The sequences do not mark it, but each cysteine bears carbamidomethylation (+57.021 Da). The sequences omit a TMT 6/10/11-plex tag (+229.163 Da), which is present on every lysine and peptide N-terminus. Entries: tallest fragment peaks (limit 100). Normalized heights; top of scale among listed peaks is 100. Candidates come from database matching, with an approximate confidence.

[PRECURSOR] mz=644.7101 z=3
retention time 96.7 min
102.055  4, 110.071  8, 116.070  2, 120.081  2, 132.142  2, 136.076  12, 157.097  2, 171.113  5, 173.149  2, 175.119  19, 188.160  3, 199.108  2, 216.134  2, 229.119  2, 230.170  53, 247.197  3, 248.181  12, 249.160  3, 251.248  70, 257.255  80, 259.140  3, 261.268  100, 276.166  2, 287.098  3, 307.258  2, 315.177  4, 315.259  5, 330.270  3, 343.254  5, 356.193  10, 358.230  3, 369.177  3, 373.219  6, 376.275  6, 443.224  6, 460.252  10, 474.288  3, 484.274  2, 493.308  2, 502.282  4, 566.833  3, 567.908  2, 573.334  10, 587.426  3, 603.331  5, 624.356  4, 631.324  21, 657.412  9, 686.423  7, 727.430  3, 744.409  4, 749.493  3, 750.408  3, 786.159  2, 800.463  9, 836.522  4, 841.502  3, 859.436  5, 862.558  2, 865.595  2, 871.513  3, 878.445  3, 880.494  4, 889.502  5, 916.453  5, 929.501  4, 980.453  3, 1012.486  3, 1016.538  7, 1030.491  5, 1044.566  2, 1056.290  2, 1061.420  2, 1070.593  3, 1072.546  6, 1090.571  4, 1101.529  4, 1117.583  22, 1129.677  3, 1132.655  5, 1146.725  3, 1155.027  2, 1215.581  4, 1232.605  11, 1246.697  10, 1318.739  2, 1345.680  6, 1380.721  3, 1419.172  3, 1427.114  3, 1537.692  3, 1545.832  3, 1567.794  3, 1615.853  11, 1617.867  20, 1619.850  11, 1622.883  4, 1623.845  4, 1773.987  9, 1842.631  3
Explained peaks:
175.119 y1 +R
276.166 y2 +T
373.219 y3 +P
460.252 y4 +S
573.334 y5 +I
686.423 y6 +L
800.463 y7 +N
929.501 y8 +E
1016.538 y9 +S
1117.583 y10 +T
1232.605 y11 +D
1345.680 y12 +I
587.426 b1 +K
1132.655 b6
566.833 b6(2+)
1246.697 b7 +N
259.140 y2-NH3
356.193 y3-NH3
443.224 y4-NH3
1215.581 y11-NH3
493.308 b5-H2O(2+)
102.055 E immonium
230.170 intact tag
Sequences that fit: {"KIDTSENLISPTR": "99%"}
Modified residues: only the fixed ones
Chemical formula: C78[13C]8H148N20[15N]2O27
Theoretical neutral mass: 1931.1093 Da
Precursor error: -0.4 ppm
Explained intensity: 27%
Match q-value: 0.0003
Protein: FYVE, RhoGEF and PH domain containing 1 (MGAL_10B003042, A0A8B6EZ97)
Residues: 706-718
Species: Mytilus galloprovincialis
Neutral mass: 1931.108 Da
Order not shown by the fragments: none

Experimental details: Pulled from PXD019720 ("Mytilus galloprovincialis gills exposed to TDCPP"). The sample under study is from Mytilus galloprovincialis. Sample conditions: run type: fraction series; material: gills; mixed conditions: control, solvent control (acetone) and TDCPP 10 µg/L at 7 and 28 days; extract: high pH reversed-phase peptide fraction; fraction: fraction 5. Proteolysis was carried out with trypsin. MS/MS acquired on LTQ Orbitrap Elite.